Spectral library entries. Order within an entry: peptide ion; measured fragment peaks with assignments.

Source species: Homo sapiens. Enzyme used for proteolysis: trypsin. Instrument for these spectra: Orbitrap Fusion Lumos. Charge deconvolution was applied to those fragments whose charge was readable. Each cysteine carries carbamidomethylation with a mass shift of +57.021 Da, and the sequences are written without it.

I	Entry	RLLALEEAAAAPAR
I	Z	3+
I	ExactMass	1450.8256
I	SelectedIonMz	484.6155
Product m/z	rel. int.	assignment
129.101	2
130.049	2
143.081	7	int AA
147.112	2
160.043	2
169.097	4	int AP
172.108	5	y3++
175.119	15	y1
178.053	3
178.291	4
199.181	2
202.107	5
207.627	2	y4++
214.119	4	int AAA
216.123	8
229.129	2	y2-NH3
241.082	6	int EE-H2O
243.134	2	int LE
259.092	8	int EE
272.172	2
283.178	4
303.201	2
312.119	2
325.153	2
326.182	20	y3-NH3
334.728	5
335.229	6
343.209	41	y3
348.725	4	b6++
383.277	6	b3
397.221	4	y4-NH3
413.245	8	b7++
414.246	44	y4
426.324	3
439.757	2	b8-H2O++
454.314	28	b4
539.402	9	a5
556.320	66	y6
567.297	2
567.397	51	b5
576.870	4
585.377	4
627.356	29	y7
643.318	2
668.445	8	a6
696.439	70	b6
699.403	2
700.404	3
738.381	3
756.398	13	y8
771.372	2
782.477	5
797.486	17	a7
807.467	6	b7-H2O
825.481	100	b7
854.459	2
868.428	6
868.522	9	a8
878.492	2
896.518	47	b8
939.558	5	a9
967.555	12	b9
1266.765	7
1449.931	21
$$$$
Reliability: 0.99

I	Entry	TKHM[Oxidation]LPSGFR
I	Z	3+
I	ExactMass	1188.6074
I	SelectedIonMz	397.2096
Product m/z	rel. int.	assignment
110.071	26	immonium H
120.080	31	immonium F
129.102	23
130.086	5
136.075	100
147.113	7
158.092	7	y1-NH3
160.075	6
175.119	55	y1
178.086	36
178.134	4
185.091	4
207.113	10
221.103	7
223.108	25
223.155	26
230.150	5	b2
231.124	12
233.092	7
233.133	4
235.143	7
251.102	11
251.151	8
255.143	6
282.151	11	y5++
285.102	5
290.114	16
308.126	4
312.179	4
316.178	4
322.188	4	y2
349.198	9	b3-H2O
361.187	4
362.187	5	y3-NH3
367.209	9	b3
370.173	21
379.206	19	y3
382.214	5
387.199	63
403.194	6
411.249	4
449.228	4
450.247	7	b4-CH4SO
466.242	58	y4
472.284	5
476.225	4
503.287	4
513.349	5
514.247	8	b4
535.336	22
543.299	75
545.284	7	y5-H2O
546.269	7	y5-NH3
559.284	12
563.296	78	y5
599.333	23
612.306	5
630.321	82
646.315	19
656.410	18
676.374	7	y6
759.414	6	y7-CH4SO
800.460	11
929.503	8
$$$$
Reliability: 0.99

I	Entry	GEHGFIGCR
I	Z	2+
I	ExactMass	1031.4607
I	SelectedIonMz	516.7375
Product m/z	rel. int.	assignment
107.762	2
110.071	21	immonium H
128.939	2
129.102	12
141.066	4
159.076	5	a2
175.119	10	y1
177.843	3
178.053	5
187.071	3	b2
195.088	7	int HG
239.094	4
249.098	4	int EH-H2O
263.585	3
263.993	3
266.948	3
267.110	5	int EH
271.181	3
288.110	5
288.203	47
306.120	17	b3-H2O
324.131	13	b3
338.934	7
375.146	3	y3-NH3
380.945	9
381.152	7	b4
392.172	11	y3
414.699	5
455.234	3
470.711	4
500.226	4	a5
501.016	4
505.256	17	y4
507.734	3	precursor-H2O++
528.222	5	b5
570.582	3
652.324	19	y5
709.345	100	y6
790.404	4
846.405	81	y7
997.426	10
1032.474	40	precursor
$$$$
Reliability: 0.99